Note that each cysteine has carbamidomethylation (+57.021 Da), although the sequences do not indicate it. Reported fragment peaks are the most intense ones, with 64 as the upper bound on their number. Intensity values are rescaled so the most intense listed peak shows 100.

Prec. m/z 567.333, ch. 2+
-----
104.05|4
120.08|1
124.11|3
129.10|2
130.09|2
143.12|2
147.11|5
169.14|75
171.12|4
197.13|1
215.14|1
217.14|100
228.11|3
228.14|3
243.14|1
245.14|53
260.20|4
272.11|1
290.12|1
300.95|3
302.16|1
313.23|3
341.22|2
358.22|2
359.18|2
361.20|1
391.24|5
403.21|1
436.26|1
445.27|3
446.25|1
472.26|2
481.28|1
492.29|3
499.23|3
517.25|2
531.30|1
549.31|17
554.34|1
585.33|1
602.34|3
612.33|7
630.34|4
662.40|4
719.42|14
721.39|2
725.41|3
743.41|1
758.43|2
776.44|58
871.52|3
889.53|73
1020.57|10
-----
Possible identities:
1. LMLGGIGTMLK | 99%
Modifications: none
Molecular formula: C50H92N12O13S2
Monoisotopic mass: 1132.6348 Da
Share of listed intensity explained: 76%
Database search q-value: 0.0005
Measured neutral mass: 1132.651 Da
Cleavage: one end was not made by the enzyme
Order not fixed by the main ion series: none
Interpreted peaks: imm M at 104.05; y1-H2O at 129.10; y1-NH3 at 130.09; int LG-CO at 143.12; y1 at 147.11; int LG at 171.12; a2 at 217.14; int LGG at 228.14; b2 at 245.14; y2 at 260.20; int GTM-H2O at 272.11; int GTM at 290.12; int MLG at 302.16; int LGGI at 341.22; b3 at 358.22; int MLGG at 359.18; y3 at 391.24; int IGTM at 403.21; y9-H2O(2+) at 436.26; y9(2+) at 445.27; b5 at 472.26; y4 at 492.29; y5-H2O at 531.30; y5 at 549.31; y6 at 662.40; y7 at 719.42; b8-H2O at 725.41; y8-H2O at 758.43; y8 at 776.44; y9-H2O at 871.52; y9 at 889.53; y10 at 1020.57

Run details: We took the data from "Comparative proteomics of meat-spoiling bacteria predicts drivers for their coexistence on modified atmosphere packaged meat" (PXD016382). Digestion of the proteins employed trypsin. Fragmentation by HCD; spectra measured on Q Exactive HF-X.